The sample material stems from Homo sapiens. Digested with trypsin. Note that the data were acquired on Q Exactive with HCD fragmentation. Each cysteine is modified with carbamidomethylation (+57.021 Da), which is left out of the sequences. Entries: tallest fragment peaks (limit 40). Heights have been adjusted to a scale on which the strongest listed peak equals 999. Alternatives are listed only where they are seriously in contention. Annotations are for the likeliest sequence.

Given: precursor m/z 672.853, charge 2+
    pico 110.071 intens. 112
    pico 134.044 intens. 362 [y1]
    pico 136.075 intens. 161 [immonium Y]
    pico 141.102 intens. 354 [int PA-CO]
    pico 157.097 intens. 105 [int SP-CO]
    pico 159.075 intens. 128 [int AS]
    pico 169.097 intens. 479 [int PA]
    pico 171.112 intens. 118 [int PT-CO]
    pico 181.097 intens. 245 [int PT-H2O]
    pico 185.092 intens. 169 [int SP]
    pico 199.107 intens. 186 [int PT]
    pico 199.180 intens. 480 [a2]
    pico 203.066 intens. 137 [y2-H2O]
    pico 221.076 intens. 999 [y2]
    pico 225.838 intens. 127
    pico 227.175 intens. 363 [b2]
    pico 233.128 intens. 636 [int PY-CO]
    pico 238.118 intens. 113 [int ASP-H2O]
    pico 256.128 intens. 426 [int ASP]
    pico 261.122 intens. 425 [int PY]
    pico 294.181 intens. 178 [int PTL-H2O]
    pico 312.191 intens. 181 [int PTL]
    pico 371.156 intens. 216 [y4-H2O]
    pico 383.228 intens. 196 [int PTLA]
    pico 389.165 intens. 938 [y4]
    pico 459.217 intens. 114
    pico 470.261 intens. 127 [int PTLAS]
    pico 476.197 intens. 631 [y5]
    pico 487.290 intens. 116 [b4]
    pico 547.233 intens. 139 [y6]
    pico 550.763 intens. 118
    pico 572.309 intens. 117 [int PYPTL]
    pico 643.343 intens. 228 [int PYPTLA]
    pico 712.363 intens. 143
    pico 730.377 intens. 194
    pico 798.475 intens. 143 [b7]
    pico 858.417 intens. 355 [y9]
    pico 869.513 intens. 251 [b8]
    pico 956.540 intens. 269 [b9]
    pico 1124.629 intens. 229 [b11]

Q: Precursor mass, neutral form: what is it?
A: Computed: 1343.691 Da. Method: (m/z − 1.00728) × 2.

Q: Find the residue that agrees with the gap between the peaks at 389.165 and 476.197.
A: gap=87.032; residue=serine (S); residue mass=87.032

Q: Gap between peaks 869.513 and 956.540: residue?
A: It works out to 87.027, which fits serine (S) (residue mass 87.032).

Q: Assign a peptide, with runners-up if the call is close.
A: LLPYPTLASPASD (near certain, 99%)